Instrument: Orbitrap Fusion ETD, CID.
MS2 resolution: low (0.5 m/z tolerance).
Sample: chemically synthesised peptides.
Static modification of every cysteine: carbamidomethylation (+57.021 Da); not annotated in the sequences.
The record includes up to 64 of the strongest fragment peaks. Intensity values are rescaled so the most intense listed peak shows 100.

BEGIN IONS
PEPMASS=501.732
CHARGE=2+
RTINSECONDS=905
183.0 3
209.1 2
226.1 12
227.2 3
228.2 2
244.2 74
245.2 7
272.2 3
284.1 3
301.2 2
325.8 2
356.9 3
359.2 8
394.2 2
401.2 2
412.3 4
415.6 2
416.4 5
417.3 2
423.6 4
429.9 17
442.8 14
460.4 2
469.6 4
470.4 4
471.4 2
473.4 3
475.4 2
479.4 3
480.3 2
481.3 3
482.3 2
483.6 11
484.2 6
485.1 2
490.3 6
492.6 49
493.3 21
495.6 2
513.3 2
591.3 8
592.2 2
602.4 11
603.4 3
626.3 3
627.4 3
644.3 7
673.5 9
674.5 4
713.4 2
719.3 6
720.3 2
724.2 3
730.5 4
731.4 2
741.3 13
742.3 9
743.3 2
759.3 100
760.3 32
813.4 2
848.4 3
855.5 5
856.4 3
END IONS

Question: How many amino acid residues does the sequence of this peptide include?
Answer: It has 9 residues.

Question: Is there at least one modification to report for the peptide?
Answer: None to report.

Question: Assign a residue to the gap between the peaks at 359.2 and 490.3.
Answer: The residue mass of methionine (M) is 131.0, which matches the gap of 131.1.

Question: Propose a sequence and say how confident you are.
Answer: GPEQTMDPK, 99%

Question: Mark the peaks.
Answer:
  759.3 b(7)
  244.2 y(2)
  492.6 parent-18^2
  760.3 b(7) M+1
  741.3 b(7)-18
  226.1 y(2)-18
  359.2 y(3)
  591.3 y(5)
  644.3 b(6)
  719.3 y(6)
  490.3 y(4)
  412.3 b(4)
  848.4 y(7)
  626.3 b(6)-18
  284.1 b(3)
  720.3 y(6) M+1
  513.3 b(5)
  592.2 y(5) M+1
  394.2 b(4)-18

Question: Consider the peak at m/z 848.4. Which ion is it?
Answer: m/z 848.4: y(7), the last 7 residues (EQTMDPK), charge 1+.